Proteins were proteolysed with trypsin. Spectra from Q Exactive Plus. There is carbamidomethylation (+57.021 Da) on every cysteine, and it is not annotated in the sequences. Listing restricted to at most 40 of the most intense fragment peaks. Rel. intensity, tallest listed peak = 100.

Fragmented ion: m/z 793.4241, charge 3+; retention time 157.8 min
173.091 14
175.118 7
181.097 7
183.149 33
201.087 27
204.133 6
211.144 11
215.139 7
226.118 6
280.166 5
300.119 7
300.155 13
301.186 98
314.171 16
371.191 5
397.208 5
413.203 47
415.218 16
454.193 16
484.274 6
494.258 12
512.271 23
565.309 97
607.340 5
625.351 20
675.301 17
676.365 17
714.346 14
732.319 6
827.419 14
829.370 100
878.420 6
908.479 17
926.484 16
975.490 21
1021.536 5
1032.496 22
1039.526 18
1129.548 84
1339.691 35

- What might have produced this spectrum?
  - AELTPTVDVIPLPGPSDFIDPGK | near certain

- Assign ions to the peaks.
  204.13 -> y2+, 301.19 -> y3+, 676.37 -> y6+, 878.42 -> y8+, 1032.50 -> y10+, 1129.55 -> y11+, 1339.69 -> y13+, 201.09 -> b2+, 314.17 -> b3+, 415.22 -> b4+, 512.27 -> b5+, 827.42 -> b8+, 926.48 -> b9+, 397.21 -> b4-H2O+, 494.26 -> b5-H2O+, 908.48 -> b9-H2O+, 173.09 -> a2+, 484.27 -> a5+, 183.15 -> int(IP-CO), 211.14 -> int(IP), 215.14 -> int(LT), 300.12 -> int(PSD), 300.16 -> int(TPT), 413.20 -> int(PTVD), 454.19 -> int(PGPSD), 625.35 -> int(PTVDVI), 675.30 -> int(PSDFID)

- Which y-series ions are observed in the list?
  y2, y3, y6, y8, y10, y11 and y13.

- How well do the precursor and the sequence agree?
  We calculate m/z 793.4212, so the error is +3.7 ppm.